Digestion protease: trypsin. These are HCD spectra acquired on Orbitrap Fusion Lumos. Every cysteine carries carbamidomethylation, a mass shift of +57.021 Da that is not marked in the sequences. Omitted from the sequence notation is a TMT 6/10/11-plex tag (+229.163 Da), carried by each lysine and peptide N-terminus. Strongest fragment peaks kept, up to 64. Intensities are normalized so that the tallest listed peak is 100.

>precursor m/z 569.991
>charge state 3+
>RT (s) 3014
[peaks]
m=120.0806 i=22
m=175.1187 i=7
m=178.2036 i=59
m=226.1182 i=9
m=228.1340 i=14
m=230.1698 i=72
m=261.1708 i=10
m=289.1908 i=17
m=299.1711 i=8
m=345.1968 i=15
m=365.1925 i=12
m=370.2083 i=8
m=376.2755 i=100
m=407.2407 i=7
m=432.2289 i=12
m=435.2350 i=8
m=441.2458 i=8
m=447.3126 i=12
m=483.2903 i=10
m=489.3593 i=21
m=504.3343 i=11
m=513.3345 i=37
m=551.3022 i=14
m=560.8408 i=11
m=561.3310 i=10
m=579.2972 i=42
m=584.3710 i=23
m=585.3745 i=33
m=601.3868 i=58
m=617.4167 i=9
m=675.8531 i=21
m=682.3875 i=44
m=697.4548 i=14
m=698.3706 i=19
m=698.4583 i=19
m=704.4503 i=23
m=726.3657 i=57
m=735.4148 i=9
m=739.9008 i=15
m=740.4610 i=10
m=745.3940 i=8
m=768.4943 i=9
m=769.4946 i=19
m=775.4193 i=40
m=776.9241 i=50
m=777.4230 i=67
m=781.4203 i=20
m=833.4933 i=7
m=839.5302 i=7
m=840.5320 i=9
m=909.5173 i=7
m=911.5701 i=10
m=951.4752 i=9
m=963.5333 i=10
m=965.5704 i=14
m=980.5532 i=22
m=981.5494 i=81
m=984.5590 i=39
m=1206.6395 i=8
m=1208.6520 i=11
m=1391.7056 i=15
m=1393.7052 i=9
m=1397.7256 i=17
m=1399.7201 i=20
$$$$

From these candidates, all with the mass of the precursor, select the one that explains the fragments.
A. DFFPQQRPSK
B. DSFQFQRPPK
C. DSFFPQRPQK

C, sequence DSFFPQRPQK. The counts of b and y ions that match are 3 for A, 5 for B and 9 for C.

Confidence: 99%
Explained peaks: 376.2755 is y1, 230.1698 is tag ion, 601.3868 is y3, 726.3657 is b4, 682.3875 is y9²⁺, 579.2972 is b3, 120.0806 is immonium F, 698.3706 is a4, 345.1968 is b1, 551.3022 is a3, 965.5704 is y6-NH3, 432.2289 is b2, 504.3343 is y2, 483.2903 is y6-NH3²⁺, 740.4610 is y4-NH3, 951.4752 is b6